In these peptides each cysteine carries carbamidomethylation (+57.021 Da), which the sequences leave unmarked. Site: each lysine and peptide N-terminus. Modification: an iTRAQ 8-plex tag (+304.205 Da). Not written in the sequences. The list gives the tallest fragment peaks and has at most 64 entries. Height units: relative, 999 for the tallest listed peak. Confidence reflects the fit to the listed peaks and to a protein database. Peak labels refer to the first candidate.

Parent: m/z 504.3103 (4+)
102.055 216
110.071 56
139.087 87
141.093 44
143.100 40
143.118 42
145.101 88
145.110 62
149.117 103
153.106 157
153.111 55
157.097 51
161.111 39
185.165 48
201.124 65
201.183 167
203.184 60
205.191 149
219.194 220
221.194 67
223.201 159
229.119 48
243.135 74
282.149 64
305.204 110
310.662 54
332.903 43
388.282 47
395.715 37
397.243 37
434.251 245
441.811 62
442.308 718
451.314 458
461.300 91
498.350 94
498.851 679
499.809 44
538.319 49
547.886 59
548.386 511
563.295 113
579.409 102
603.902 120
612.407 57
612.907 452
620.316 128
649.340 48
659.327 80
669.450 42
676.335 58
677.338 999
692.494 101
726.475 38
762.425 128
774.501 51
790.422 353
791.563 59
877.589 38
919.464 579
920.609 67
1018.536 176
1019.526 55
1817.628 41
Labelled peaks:
- y1+, 451.314
- y2++, 442.308
- y3++, 498.851
- y3+++, 332.903
- y4++, 548.386
- y5++, 612.907
- y6++, 669.450
- y8++, 726.475
- b1+, 434.251
- b2+, 563.295
- b3+, 620.316
- b4+, 677.338
- b5+, 790.422
- b6+, 919.464
- b7+, 1018.536
- y5-H2O++, 603.902
- b4-H2O+, 659.327
- a4+, 649.340
- a5+, 762.425
- p-H2O++++, 499.809
- int(EV-CO), 201.124
- int(EV), 229.119
- int(LE), 243.135
- int(EVIK), 774.501
- immonium E, 102.055
- b7+ M+1, 1019.526
Best match: EEGGLEVIKK (confidence 99%)
Chemical formula: C69[13C]21H156N21[15N]3O26 | Error: -5.8 ppm | Backbone bonds with an ion: 9 of 9 | Order taken from the database: none

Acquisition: Sample: Phaeodactylum tricornutum. The sample: material: cells; fraction: fraction 1. The mass spectrometer was LTQ Orbitrap Velos.